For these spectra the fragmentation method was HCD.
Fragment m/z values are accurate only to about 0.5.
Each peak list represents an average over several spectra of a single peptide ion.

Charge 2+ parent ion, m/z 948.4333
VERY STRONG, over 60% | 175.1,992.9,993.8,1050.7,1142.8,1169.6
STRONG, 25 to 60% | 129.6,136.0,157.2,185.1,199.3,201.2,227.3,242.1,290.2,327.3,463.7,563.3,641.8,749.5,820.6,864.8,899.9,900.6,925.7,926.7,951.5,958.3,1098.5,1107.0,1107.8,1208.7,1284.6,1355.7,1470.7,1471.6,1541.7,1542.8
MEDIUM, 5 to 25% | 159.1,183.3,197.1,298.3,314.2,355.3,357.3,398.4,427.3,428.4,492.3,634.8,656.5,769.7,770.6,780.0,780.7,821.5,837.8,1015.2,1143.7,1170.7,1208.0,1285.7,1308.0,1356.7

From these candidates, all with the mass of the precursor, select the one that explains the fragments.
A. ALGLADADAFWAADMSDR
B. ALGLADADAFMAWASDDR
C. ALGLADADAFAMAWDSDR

B.

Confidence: 99%
Peak assignments: 157.2 is a2, 159.1 is W immonium, 175.1 is y1, 185.1 is b2, 242.1 is b3, 290.2 is y2, 327.3 is a4, 355.3 is b4, 398.4 is a5, 492.3 is y4, 563.3 is y5, 749.5 is y6, 820.6 is y7, 821.5 is y7+i, 951.5 is y8, 1098.5 is y9, 1169.6 is y10, 1170.7 is y10+i, 1284.6 is y11, 1285.7 is y11+i, 1355.7 is y12, 1356.7 is y12+i, 1470.7 is y13, 1471.6 is y13+i, 1541.7 is y14, 1542.8 is y14+i